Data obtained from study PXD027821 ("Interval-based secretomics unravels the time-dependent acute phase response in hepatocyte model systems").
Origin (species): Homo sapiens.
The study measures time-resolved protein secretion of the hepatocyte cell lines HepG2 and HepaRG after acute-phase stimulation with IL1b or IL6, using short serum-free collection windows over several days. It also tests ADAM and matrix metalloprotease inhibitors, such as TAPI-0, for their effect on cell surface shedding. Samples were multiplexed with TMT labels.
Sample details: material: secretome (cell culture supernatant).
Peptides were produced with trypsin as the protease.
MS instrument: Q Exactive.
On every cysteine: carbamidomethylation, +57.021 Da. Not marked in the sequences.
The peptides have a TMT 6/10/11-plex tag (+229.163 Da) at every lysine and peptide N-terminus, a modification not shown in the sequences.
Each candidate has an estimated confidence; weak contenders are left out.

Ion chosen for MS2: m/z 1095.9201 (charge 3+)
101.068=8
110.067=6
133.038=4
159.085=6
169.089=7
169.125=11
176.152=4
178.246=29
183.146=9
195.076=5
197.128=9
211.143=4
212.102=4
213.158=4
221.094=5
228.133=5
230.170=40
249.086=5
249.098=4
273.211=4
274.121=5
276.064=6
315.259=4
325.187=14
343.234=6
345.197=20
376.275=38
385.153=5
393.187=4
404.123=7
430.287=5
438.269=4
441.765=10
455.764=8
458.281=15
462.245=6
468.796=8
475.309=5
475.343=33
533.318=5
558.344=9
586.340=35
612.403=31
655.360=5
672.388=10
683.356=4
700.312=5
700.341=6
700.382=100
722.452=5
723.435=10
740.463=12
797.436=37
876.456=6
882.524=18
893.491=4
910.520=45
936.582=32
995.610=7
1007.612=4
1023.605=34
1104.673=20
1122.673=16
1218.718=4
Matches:
- DLQNPIIVQLCDQWDNPAPVQHVK, 0.99
Elemental formula: C141[13C]8H235N37[15N]2O42S
Share of listed intensity explained: 79%
Bonds covered: 16 of 23
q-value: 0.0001
Protein: Structural maintenance of chromosomes flexible hinge domain-containing protein 1 (SMCHD1, A6NHR9)
Residues: 1276-1299
Taxon: Homo sapiens
Measured neutral mass: 3284.738 Da
Marked peaks: 376.275: y1 | 475.343: y2 | 612.403: y3 | 740.463: y4 | 936.582: y6 | 468.796: y6 2+ | 1007.612: y7 | 1104.673: y8 | 1218.718: y9 | 345.197: b1 | 458.281: b2 | 586.340: b3 | 700.382: b4 | 797.436: b5 | 910.520: b6 | 1023.605: b7 | 1122.673: b8 | 722.452: y4-H2O | 723.435: y4-NH3 | 683.356: b4-NH3 | 893.491: b6-NH3 | 430.287: a2 | 558.344: a3 | 672.388: a4 | 882.524: a6 | 995.610: a7 | 197.128: internal-PV | 211.143: internal-PI | 212.102: internal-NP | 213.158: internal-IV | 228.133: internal-VQ | 274.121: internal-LC | 276.064: internal-CD | 325.187: internal-NPI | 404.123: internal-CDQ | 438.269: internal-NPII | 462.245: internal-PVQH | 230.170: tag ion